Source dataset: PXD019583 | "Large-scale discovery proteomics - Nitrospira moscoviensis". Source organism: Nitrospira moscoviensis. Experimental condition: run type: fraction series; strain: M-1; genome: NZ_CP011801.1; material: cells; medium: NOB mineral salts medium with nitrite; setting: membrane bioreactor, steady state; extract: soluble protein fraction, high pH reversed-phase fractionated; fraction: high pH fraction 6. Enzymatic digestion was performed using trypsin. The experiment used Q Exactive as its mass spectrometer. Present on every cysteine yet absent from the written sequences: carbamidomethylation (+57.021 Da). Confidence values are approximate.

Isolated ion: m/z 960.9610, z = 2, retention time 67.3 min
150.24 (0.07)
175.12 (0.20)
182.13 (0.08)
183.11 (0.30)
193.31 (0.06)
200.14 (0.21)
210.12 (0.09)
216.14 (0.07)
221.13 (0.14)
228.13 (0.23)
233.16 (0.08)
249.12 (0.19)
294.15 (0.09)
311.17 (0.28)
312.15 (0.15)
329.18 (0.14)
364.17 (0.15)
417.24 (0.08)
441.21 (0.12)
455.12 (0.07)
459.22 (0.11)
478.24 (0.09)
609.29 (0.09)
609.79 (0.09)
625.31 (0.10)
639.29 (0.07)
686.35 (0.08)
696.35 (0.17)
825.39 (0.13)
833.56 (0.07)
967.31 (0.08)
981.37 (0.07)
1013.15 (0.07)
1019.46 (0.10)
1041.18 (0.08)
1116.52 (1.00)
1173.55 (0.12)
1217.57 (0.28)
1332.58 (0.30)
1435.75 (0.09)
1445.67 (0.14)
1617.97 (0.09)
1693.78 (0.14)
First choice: QVTFLDTPGHEAFTAMR
Certainty: 0.99
Alternatives: -
PTMs: none
Formula: C85H129N23O26S
Monoisotopic mass: 1919.9200 Da
Precursor mass error: -6.5 ppm
Intensity explained: 71%
Bond coverage: 12 of 16
Stretches of unproven order: Q1-V2, G9-H10, T14-M16
Peaks accounted for:
150.24 (0.07) n/a
175.12 (0.20) y_1+
182.13 (0.08) n/a
183.11 (0.30) n/a
193.31 (0.06) n/a
200.14 (0.21) a_2+
210.12 (0.09) b_2-H2O+
216.14 (0.07) n/a
221.13 (0.14) int. TF-CO
228.13 (0.23) b_2+
233.16 (0.08) n/a
249.12 (0.19) int. TF
294.15 (0.09) n/a
311.17 (0.28) b_3-H2O+
312.15 (0.15) b_3-NH3+
329.18 (0.14) b_3+
364.17 (0.15) n/a
417.24 (0.08) n/a
441.21 (0.12) n/a
455.12 (0.07) n/a
459.22 (0.11) b_4-NH3+
478.24 (0.09) y_4+
609.29 (0.09) y_11++
609.79 (0.09) y_11++ iso1
625.31 (0.10) y_5+
639.29 (0.07) int. PGHEAF
686.35 (0.08) b_6-H2O+
696.35 (0.17) y_6+
825.39 (0.13) y_7+
833.56 (0.07) n/a
967.31 (0.08) n/a
981.37 (0.07) n/a
1013.15 (0.07) n/a
1019.46 (0.10) y_9+
1041.18 (0.08) n/a
1116.52 (1.00) y_10+
1173.55 (0.12) n/a
1217.57 (0.28) y_11+
1332.58 (0.30) y_12+
1435.75 (0.09) n/a
1445.67 (0.14) y_13+
1617.97 (0.09) n/a
1693.78 (0.14) y_15+